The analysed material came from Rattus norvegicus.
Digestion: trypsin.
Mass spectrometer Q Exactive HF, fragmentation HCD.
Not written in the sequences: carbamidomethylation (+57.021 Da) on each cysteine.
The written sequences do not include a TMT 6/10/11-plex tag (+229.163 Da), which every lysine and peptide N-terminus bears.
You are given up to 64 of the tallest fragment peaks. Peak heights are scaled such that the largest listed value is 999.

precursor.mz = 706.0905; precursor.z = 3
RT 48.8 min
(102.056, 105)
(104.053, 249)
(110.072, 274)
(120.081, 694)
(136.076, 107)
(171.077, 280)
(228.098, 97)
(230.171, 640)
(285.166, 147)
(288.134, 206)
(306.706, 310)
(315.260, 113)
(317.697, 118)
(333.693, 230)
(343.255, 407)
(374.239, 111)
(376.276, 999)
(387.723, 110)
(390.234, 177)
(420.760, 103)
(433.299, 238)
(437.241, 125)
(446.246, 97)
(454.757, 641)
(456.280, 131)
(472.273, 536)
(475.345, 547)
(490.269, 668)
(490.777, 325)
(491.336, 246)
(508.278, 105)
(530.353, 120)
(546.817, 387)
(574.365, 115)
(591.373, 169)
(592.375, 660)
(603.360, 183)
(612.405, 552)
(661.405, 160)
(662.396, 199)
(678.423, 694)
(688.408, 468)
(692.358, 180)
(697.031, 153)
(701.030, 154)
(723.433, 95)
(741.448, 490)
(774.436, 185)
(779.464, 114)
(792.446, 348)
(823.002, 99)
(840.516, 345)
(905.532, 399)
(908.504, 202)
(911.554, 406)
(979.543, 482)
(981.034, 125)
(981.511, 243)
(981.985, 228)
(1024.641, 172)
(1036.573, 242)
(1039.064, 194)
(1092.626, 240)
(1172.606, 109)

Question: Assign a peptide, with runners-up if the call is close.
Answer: AGNPPLEALLAVEHVK
Assignment confidence: 0.99

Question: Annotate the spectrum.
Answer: 376.276: y1, 475.345: y2, 612.405: y3, 306.706: y3^2, 741.448: y4, 840.516: y5, 420.760: y5^2, 911.554: y6, 456.280: y6^2, 1024.641: y7, 823.002: y13^2, 472.273: b3, 779.464: b6, 908.504: b7, 979.543: b8, 1092.626: b9, 723.433: y4-H2O, 437.241: internal PPLE, 508.278: internal PPLEA, 102.056: E immonium, 110.072: H immonium, 230.171: whole tag